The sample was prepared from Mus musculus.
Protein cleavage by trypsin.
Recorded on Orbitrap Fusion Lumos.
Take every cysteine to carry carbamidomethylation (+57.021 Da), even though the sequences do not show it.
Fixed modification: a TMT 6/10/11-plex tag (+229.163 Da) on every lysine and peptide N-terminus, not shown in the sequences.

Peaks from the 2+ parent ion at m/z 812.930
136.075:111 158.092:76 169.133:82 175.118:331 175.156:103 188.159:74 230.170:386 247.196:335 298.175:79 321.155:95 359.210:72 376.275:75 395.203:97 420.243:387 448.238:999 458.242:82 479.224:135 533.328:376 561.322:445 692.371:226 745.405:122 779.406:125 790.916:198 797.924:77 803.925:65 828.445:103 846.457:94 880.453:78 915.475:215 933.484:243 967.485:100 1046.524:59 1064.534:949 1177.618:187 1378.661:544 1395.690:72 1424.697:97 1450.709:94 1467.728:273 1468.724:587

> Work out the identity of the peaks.
136.08 immonium Y, 158.09 y1-17, 175.12 y1, 230.17 whole tag, 298.18 int LPS, 321.16 y2-17, 395.20 y3, 420.24 a1, 448.24 b1, 479.22 y4-17, 533.33 a2, 561.32 b2, 692.37 y6, 745.41 b4, 779.41 y7, 803.93 p-18^2+, 828.45 b5-18, 846.46 b5, 880.45 y8, 915.48 b6-18, 933.48 b6, 967.49 y9, 1046.52 y10-18, 1064.53 y10, 1177.62 y11

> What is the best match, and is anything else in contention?
W(+31.99)LPSTSPVTGYR [0.90]

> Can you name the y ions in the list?
y1, y3, y6, y7, y8, y9, y10 and y11.

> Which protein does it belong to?
Fibronectin (Fn1, P11276), residues 1652 to 1663.

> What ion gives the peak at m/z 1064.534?
The signal at m/z 1064.534 is annotated y10: the last 10 residues (PSTSPVTGYR), charge 1+.

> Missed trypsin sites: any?
None present.